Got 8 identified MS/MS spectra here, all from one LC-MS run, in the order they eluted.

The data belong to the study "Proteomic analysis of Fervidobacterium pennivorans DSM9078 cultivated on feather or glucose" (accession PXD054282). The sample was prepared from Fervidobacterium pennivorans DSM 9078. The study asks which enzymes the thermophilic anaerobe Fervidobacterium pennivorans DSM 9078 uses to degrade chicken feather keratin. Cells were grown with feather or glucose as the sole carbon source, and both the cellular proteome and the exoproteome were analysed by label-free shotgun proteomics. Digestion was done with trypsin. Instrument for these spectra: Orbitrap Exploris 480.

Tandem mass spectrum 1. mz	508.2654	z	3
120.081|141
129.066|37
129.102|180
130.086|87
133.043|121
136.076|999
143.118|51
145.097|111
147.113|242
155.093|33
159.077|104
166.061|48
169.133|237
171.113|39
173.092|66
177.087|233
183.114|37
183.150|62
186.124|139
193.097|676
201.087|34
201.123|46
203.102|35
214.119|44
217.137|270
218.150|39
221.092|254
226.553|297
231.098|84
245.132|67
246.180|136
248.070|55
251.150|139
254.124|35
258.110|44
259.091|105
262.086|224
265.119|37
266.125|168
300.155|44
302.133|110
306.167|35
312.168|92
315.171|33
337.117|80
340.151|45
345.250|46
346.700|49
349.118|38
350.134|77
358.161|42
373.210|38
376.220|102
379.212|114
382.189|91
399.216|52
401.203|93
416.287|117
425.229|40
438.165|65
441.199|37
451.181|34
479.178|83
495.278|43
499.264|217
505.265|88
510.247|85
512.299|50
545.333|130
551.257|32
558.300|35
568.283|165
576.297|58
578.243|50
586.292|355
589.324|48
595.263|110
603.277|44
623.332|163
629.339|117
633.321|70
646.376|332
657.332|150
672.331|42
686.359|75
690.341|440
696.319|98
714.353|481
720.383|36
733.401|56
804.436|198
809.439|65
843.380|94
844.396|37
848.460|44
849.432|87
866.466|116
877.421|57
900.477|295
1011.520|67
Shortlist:
* NRLDSAGYTEAVVK [99%]
Mods: none | Chemical formula: C65H107N19O23 | Share of listed intensity explained: 38% | Cleavages seen: 10 of 13 | From protein: Protein translocase subunit SecD (secD, H9UE72) | Organism: Fervidobacterium pennivorans | Measured neutral mass: 1521.774 Da
Peak assignments:
| m/z | ion |
|---|---|
| 147.113 | y1 |
| 246.180 | y2 |
| 345.250 | y3 |
| 416.287 | y4 |
| 545.333 | y5 |
| 646.376 | y6 |
| 809.439 | y7 |
| 866.466 | y8 |
| 499.264 | b4 |
| 586.292 | b5 |
| 657.332 | b6 |
| 714.353 | b7 |
| 877.421 | b8 |
| 129.102 | y1-H2O |
| 130.086 | y1-NH3 |
| 848.460 | y8-H2O |
| 849.432 | y8-NH3 |
| 254.124 | b2-NH3 |
| 568.283 | b5-H2O |
| 558.300 | a5 |
| 629.339 | a6 |
| 686.359 | a7 |
| 300.155 | internal-EAV |
| 302.133 | internal-TEA |
| 401.203 | internal-TEAV |
| 451.181 | internal-GYTE |
| 136.076 | imm(Y) |
Probable second peptide in the scan: GYEEVTC(cam)SA (2+, m/z 508.21): y2 177.087, b2 221.092, y3 337.117, b3 350.134, y4 438.165, b4 479.178, b5 578.243

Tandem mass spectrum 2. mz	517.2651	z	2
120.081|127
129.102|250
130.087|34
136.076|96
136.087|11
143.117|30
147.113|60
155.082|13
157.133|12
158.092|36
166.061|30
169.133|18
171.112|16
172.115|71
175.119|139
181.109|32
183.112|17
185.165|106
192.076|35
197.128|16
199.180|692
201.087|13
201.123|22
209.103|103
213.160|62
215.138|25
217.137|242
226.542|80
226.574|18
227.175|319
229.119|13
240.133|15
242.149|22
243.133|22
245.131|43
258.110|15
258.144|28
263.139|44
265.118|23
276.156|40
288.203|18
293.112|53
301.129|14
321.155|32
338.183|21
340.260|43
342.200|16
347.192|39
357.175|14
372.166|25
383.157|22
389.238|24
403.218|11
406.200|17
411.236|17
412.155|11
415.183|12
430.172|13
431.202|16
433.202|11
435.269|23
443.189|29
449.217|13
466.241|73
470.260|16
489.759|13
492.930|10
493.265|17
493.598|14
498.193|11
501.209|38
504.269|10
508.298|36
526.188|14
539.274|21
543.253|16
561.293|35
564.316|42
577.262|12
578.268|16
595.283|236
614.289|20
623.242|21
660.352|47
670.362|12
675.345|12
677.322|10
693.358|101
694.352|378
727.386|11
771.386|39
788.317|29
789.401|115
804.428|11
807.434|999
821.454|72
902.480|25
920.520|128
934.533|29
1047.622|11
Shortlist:
* MIEVGDLEK [90%]
Mods: none | Chemical formula: C44H76N10O16S | Share of listed intensity explained: 16% | Cleavages seen: 8 of 8 | From protein: Elongation factor P (efp, H9UAD0) | Organism: Fervidobacterium pennivorans | Measured neutral mass: 1032.516 Da
Peak assignments:
| m/z | ion |
|---|---|
| 147.113 | y1 |
| 276.156 | y2 |
| 389.238 | y3 |
| 504.269 | y4 |
| 561.293 | y5 |
| 660.352 | y6 |
| 789.401 | y7 |
| 902.480 | y8 |
| 245.131 | b2 |
| 129.102 | y1-H2O |
| 130.087 | y1-NH3 |
| 258.144 | y2-H2O |
| 771.386 | y7-H2O |
| 217.137 | a2 |
Probable second peptide in the scan: AHYELIKEEFLR (3+, m/z 516.61): y1 175.119, b2 209.103, y2 288.203, b3 372.166, y3 435.269, b4 501.209, y4 564.316, b5 614.289, y5 693.358, y6 821.454, y7 934.533, y8 1047.622

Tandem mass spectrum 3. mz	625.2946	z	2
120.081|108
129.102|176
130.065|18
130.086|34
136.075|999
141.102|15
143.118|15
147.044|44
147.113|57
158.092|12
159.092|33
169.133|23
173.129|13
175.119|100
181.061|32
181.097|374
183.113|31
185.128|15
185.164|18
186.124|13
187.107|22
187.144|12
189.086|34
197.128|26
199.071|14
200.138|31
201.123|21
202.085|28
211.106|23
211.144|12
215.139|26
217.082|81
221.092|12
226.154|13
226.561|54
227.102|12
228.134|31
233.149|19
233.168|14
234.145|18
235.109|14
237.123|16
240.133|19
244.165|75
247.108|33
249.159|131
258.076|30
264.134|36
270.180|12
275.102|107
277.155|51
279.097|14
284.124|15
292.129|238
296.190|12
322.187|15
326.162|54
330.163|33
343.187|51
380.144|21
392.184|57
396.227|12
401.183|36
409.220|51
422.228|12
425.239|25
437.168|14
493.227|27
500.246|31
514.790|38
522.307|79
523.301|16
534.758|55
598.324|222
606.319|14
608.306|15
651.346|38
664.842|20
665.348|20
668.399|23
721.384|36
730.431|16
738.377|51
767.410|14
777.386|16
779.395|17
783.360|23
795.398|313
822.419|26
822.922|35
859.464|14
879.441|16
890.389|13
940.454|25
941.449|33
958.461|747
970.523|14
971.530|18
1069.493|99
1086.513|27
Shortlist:
* YQYGSEISFR [99%]
Mods: none | Chemical formula: C57H80N14O18 | Share of listed intensity explained: 57% | Cleavages seen: 9 of 9 | From protein: Uncharacterized protein (Ferpe_1169, H9UCM3) | Organism: Fervidobacterium pennivorans | Measured neutral mass: 1248.575 Da
Peak assignments:
| m/z | ion |
|---|---|
| 175.119 | y1 |
| 322.187 | y2 |
| 409.220 | y3 |
| 522.307 | y4 |
| 651.346 | y5 |
| 738.377 | y6 |
| 795.398 | y7 |
| 958.461 | y8 |
| 1086.513 | y9 |
| 292.129 | b2 |
| 158.092 | y1-NH3 |
| 777.386 | y7-H2O |
| 940.454 | y8-H2O |
| 1069.493 | y9-NH3 |
| 534.758 | y9-H2O++ |
| 275.102 | b2-NH3 |
| 264.134 | a2 |
| 173.129 | internal-IS-CO |
| 183.113 | internal-IS-H2O |
| 189.086 | internal-SE-CO |
| 199.071 | internal-SE-H2O |
| 201.123 | internal-IS |
| 217.082 | internal-SE |
| 221.092 | internal-YG |
| 235.109 | internal-SF |
| 330.163 | internal-SEI |
| 437.168 | internal-YGSE |
| 120.081 | imm(F) |
| 136.075 | imm(Y) |

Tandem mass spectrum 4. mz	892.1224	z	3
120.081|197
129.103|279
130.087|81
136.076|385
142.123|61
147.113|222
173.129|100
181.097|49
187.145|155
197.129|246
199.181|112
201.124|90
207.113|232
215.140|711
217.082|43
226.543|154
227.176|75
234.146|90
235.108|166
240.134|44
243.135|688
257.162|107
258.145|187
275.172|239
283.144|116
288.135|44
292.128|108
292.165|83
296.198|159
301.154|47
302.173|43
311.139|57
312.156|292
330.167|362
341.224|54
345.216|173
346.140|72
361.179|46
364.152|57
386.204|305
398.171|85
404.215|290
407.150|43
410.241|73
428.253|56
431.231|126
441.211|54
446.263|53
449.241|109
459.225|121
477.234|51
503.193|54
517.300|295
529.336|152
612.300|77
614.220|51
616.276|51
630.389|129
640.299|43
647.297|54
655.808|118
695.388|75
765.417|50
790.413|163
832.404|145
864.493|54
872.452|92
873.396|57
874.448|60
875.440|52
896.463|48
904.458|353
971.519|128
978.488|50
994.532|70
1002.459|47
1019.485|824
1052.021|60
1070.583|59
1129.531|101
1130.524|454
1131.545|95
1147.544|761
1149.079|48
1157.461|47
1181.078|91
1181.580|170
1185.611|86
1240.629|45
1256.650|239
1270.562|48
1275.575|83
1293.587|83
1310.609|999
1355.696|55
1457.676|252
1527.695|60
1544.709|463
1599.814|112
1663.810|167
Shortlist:
* ITVTGTFYKPGPGDM(ox)VTQAFTTPTK [90%]
Mods: oxidation on M15 | Chemical formula: C121H188N28O38S | Share of listed intensity explained: 24% | Cleavages seen: 9 of 24 | From protein: PrcB C-terminal domain-containing protein (Ferpe_1565, H9UDN9) | Organism: Fervidobacterium pennivorans | Measured neutral mass: 2673.345 Da
Peak assignments:
| m/z | ion |
|---|---|
| 147.113 | y1 |
| 345.216 | y3 |
| 446.263 | y4 |
| 765.417 | y7 |
| 994.532 | y9 |
| 1240.629 | y11 |
| 1663.810 | y16 |
| 832.404 | y16++ |
| 1181.078 | y22++ |
| 215.140 | b2 |
| 129.103 | y1-H2O |
| 130.087 | y1-NH3 |
| 428.253 | y4-H2O |
| 612.300 | y11-NH3++ |
| 1599.814 | y16-CH4SO |
| 1149.079 | y22-CH4SO++ |
| 197.129 | b2-H2O |
| 296.198 | b3-H2O |
| 187.145 | a2 |
| 120.081 | imm(F) |
| 136.076 | imm(Y) |
| 1181.580 | y22++ iso1 |
Probable second peptide in the scan: LINSVADVVNNDPVVSK (2+, m/z 891.99): b2 227.176, y2 234.146, y5 529.336, y8 872.452, y9 971.519, y10 1070.583, y11 1185.611, y12 1256.650

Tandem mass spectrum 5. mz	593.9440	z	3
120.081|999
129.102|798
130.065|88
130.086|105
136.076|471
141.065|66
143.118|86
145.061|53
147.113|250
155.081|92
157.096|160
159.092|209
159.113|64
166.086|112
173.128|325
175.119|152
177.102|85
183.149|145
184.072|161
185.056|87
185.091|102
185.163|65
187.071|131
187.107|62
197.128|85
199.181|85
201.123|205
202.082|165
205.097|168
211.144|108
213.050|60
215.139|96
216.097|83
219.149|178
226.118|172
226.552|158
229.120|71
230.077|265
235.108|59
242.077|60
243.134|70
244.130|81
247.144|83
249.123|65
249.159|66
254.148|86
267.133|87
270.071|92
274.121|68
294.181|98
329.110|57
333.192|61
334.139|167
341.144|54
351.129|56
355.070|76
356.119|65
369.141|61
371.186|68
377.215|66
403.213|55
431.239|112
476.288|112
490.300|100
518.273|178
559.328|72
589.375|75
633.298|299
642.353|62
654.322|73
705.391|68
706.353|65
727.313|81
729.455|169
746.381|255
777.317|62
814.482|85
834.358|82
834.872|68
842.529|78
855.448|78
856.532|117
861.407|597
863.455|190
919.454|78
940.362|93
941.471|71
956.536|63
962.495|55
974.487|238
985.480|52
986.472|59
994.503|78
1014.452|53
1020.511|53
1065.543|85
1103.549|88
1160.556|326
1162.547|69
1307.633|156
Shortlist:
* NDGSVFGEIDIDSHFK [99%]
Mods: none | Chemical formula: C78H114N20O28 | Share of listed intensity explained: 43% | Cleavages seen: 12 of 15 | From protein: Diguanylate cyclase (GGDEF) domain-containing protein (Ferpe_1152, H9UCK9) | Organism: Fervidobacterium pennivorans | Measured neutral mass: 1778.810 Da
Peak assignments:
| m/z | ion |
|---|---|
| 147.113 | y1 |
| 294.181 | y2 |
| 431.239 | y3 |
| 518.273 | y4 |
| 633.298 | y5 |
| 746.381 | y6 |
| 861.407 | y7 |
| 974.487 | y8 |
| 1103.549 | y9 |
| 1160.556 | y10 |
| 1307.633 | y11 |
| 654.322 | y11++ |
| 230.077 | b2 |
| 129.102 | y1-H2O |
| 130.086 | y1-NH3 |
| 213.050 | b2-NH3 |
| 270.071 | b3-NH3 |
| 356.119 | b4-H2O |
| 202.082 | a2 |
| 226.118 | internal-GSV-H2O |
| 244.130 | internal-GSV |
| 334.139 | internal-FGE |
| 120.081 | imm(F) |

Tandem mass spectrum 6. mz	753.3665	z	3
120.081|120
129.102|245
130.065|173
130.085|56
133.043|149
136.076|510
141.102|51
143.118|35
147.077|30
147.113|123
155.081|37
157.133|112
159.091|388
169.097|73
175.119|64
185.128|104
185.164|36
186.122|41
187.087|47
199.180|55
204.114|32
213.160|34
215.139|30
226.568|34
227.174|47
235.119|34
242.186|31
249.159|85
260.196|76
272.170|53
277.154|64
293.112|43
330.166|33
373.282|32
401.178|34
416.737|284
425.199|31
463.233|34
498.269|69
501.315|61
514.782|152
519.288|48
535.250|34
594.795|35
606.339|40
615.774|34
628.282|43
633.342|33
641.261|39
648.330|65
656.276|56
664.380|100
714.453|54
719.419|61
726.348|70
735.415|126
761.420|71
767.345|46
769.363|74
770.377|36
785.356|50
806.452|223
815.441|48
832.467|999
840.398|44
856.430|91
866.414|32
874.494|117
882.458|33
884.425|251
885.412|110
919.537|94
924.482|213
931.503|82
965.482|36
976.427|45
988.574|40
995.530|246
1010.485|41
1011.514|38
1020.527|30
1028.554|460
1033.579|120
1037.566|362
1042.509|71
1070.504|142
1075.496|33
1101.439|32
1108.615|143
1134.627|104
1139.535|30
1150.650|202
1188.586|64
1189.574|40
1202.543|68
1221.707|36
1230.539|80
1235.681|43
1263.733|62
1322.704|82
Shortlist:
* EDRWPTVWC(cam)PGC(cam)GNGIILK [99%]
Mods: carbamidomethylation on C9 and carbamidomethylation on C12 | Chemical formula: C100H152N28O28S2 | Share of listed intensity explained: 29% | Cleavages seen: 10 of 18 | From protein: 2-oxoacid:ferredoxin oxidoreductase, beta subunit (Ferpe_1137, H9UCJ5) | Organism: Fervidobacterium pennivorans | Measured neutral mass: 2257.078 Da
Peak assignments:
| m/z | ion |
|---|---|
| 147.113 | y1 |
| 260.196 | y2 |
| 373.282 | y3 |
| 714.453 | y7 |
| 931.503 | y9 |
| 1028.554 | y10 |
| 514.782 | y10++ |
| 1188.586 | y11 |
| 594.795 | y11++ |
| 401.178 | b3 |
| 785.356 | b6 |
| 884.425 | b7 |
| 1070.504 | b8 |
| 1230.539 | b9 |
| 615.774 | b9++ |
| 129.102 | y1-H2O |
| 130.085 | y1-NH3 |
| 242.186 | y2-H2O |
| 767.345 | b6-H2O |
| 866.414 | b7-H2O |
| 856.430 | a7 |
| 1042.509 | a8 |
| 1202.543 | a9 |
| 133.043 | imm(C(cam)) |
| 159.091 | imm(W) |
Probable second peptide in the scan: YLLKDYGALLLYPAYTKPR (3+, m/z 753.42): y1 175.119, y2 272.170, b2 277.154, y4 501.315, y5 664.380, y6 735.415, y7 832.467, b8 924.482, y8 995.530, b9 1037.566, y9 1108.615, b10 1150.650, y10 1221.707, b11 1263.733

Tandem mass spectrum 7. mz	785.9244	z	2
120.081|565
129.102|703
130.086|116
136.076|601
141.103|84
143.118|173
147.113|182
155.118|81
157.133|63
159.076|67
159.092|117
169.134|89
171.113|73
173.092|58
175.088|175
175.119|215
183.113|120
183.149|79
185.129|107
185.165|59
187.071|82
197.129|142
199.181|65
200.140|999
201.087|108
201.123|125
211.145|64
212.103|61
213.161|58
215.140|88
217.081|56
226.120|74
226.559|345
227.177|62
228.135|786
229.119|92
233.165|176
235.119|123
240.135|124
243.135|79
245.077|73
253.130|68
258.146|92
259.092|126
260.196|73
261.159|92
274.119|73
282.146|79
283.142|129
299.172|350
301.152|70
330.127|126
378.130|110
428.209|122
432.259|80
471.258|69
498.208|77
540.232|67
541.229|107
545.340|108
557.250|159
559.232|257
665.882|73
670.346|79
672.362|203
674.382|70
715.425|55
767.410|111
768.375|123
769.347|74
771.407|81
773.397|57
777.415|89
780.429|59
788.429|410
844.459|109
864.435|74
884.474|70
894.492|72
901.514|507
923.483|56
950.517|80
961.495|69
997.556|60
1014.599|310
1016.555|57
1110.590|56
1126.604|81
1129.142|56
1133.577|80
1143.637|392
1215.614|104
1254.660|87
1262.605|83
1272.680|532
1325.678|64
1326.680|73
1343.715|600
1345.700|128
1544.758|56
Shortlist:
* NLAEEIINELREK [99%]
Mods: none | Chemical formula: C67H115N19O24 | Share of listed intensity explained: 54% | Cleavages seen: 10 of 12 | From protein: GMP synthase [glutamine-hydrolyzing] (guaA, H9UA61) | Organism: Fervidobacterium pennivorans | Measured neutral mass: 1569.834 Da
Peak assignments:
| m/z | ion |
|---|---|
| 147.113 | y1 |
| 432.259 | y3 |
| 545.340 | y4 |
| 674.382 | y5 |
| 788.429 | y6 |
| 901.514 | y7 |
| 1014.599 | y8 |
| 1143.637 | y9 |
| 1272.680 | y10 |
| 1343.715 | y11 |
| 672.362 | y11++ |
| 228.135 | b2 |
| 299.172 | b3 |
| 428.209 | b4 |
| 557.250 | b5 |
| 670.346 | b6 |
| 129.102 | y1-H2O |
| 130.086 | y1-NH3 |
| 258.146 | y2-H2O |
| 771.407 | y6-NH3 |
| 884.474 | y7-NH3 |
| 997.556 | y8-NH3 |
| 1126.604 | y9-NH3 |
| 1254.660 | y10-H2O |
| 1326.680 | y11-NH3 |
| 282.146 | b3-NH3 |
| 540.232 | b5-NH3 |
| 200.140 | a2 |
| 777.415 | precursor-NH3++ |
| 157.133 | internal-LA-CO |
| 173.092 | internal-AE-CO |
| 185.129 | internal-LA |
| 199.181 | internal-II-CO |
| 201.087 | internal-AE |
| 215.140 | internal-EI-CO |
| 227.177 | internal-II |
| 243.135 | internal-EI |
| 259.092 | internal-EE |

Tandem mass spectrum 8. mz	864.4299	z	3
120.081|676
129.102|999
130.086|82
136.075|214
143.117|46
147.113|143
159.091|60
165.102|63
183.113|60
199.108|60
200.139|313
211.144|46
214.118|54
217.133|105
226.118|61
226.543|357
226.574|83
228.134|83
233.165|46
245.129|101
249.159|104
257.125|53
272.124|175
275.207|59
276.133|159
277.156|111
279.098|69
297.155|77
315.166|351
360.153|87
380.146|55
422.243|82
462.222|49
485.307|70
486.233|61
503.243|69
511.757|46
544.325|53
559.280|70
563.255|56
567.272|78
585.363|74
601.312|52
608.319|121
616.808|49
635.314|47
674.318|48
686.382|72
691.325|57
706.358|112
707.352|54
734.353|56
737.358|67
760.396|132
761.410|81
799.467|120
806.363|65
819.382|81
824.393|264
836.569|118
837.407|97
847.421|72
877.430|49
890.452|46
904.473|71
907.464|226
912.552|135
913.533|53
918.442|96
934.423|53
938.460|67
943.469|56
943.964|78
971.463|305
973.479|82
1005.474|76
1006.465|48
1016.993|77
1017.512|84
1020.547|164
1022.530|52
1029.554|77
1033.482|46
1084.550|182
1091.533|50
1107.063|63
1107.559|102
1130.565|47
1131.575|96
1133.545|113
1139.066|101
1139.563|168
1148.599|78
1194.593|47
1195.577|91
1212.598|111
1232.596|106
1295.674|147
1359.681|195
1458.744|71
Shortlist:
* AKDPFFGNQQVFQLFSEWM(ox)KK [99%]
Mods: oxidation on M19 | Chemical formula: C122H175N29O32S | Share of listed intensity explained: 60% | Cleavages seen: 17 of 20 | From protein: ABC-type sugar transport system, periplasmic component (Ferpe_1216, H9UCR1) | Organism: Fervidobacterium pennivorans | Measured neutral mass: 2590.268 Da
Peak assignments:
| m/z | ion |
|---|---|
| 147.113 | y1 |
| 275.207 | y2 |
| 422.243 | y3 |
| 608.319 | y4 |
| 737.358 | y5 |
| 824.393 | y6 |
| 971.463 | y7 |
| 486.233 | y7++ |
| 1084.550 | y8 |
| 1212.598 | y9 |
| 1359.681 | y10 |
| 1458.744 | y11 |
| 943.469 | y15++ |
| 1016.993 | y16++ |
| 1139.066 | y18++ |
| 200.139 | b2 |
| 315.166 | b3 |
| 559.280 | b5 |
| 706.358 | b6 |
| 877.430 | b8 |
| 1005.474 | b9 |
| 503.243 | b9++ |
| 1133.545 | b10 |
| 567.272 | b10++ |
| 1232.596 | b11 |
| 616.808 | b11++ |
| 129.102 | y1-H2O |
| 130.086 | y1-NH3 |
| 544.325 | y4-CH4SO |
| 760.396 | y6-CH4SO |
| 907.464 | y7-CH4SO |
| 1020.547 | y8-CH4SO |
| 1194.593 | y9-H2O |
| 1195.577 | y9-NH3 |
| 1295.674 | y10-CH4SO |
| 1107.063 | y18-CH4SO++ |
| 1130.565 | y18-NH3++ |
| 183.113 | b2-NH3 |
| 297.155 | b3-H2O |
| 360.153 | internal-DPF |
| 120.081 | imm(F) |
| 159.091 | imm(W) |
| 943.964 | y15++ iso1 |
| 1107.559 | y18-CH4SO++ iso1 |
| 1139.563 | y18++ iso1 |